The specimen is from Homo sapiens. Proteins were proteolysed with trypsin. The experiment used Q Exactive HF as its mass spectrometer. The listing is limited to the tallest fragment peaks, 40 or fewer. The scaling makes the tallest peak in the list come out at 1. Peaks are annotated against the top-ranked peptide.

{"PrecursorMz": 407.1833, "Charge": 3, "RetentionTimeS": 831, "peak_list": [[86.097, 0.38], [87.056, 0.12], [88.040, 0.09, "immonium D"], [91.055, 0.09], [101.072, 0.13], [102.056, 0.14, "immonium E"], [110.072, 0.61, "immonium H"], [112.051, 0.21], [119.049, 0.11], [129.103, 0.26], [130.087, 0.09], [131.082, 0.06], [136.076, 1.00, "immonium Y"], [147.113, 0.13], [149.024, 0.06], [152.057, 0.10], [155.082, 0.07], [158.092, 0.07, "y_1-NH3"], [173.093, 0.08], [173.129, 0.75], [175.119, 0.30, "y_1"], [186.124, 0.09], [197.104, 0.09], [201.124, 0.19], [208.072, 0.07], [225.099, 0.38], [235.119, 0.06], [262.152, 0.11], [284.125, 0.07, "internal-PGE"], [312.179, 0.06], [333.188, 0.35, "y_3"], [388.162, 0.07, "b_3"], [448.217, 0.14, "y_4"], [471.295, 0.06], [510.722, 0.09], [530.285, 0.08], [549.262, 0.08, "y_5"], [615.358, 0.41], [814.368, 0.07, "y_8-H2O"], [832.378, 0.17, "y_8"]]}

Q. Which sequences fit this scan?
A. YSHPGETDGTR [confident]

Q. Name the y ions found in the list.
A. y1, y3, y4, y5 and y8.